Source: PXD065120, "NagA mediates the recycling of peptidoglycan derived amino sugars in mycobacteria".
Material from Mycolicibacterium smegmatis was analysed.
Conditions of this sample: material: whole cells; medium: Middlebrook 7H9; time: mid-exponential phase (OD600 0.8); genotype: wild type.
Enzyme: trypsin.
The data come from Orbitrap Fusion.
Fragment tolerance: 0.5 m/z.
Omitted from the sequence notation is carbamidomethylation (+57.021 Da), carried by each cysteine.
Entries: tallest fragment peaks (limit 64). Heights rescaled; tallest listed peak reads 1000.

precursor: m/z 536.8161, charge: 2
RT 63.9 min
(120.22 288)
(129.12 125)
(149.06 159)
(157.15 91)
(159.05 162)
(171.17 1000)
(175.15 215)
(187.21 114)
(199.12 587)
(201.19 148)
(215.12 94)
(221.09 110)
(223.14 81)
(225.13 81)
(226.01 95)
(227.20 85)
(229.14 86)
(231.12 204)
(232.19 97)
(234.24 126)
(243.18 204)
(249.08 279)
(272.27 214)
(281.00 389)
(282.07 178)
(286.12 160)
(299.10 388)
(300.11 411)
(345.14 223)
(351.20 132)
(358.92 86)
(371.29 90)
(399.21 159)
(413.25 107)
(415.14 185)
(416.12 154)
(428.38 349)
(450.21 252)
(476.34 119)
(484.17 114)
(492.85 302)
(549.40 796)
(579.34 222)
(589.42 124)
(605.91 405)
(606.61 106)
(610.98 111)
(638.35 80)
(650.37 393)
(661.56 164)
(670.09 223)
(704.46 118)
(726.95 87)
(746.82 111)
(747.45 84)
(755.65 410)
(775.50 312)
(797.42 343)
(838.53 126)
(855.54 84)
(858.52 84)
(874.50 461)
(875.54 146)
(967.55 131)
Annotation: 129.12 [y1-18] | 171.17 [a2] | 199.12 [b2] | 234.24 [y2] | 345.14 [y3-18] | 351.20 [b4-18] | 476.34 [y4] | 484.17 [b5] | 579.34 [b6-18] | 589.42 [y5] | 704.46 [y6] | 775.50 [y7] | 874.50 [y8] | 875.54 [y8 isotope]
Suggested sequence: VVVADLLESK - 99%
PTMs: none
Molecular formula: C48H85N11O16
Calculated monoisotopic mass: 1071.6176 Da
Precursor mass error: +0.1 ppm
Intensity explained: 28%
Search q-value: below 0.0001
Species: Mycolicibacterium smegmatis
Order not fixed by the main ion series: L7-E8, S9-K10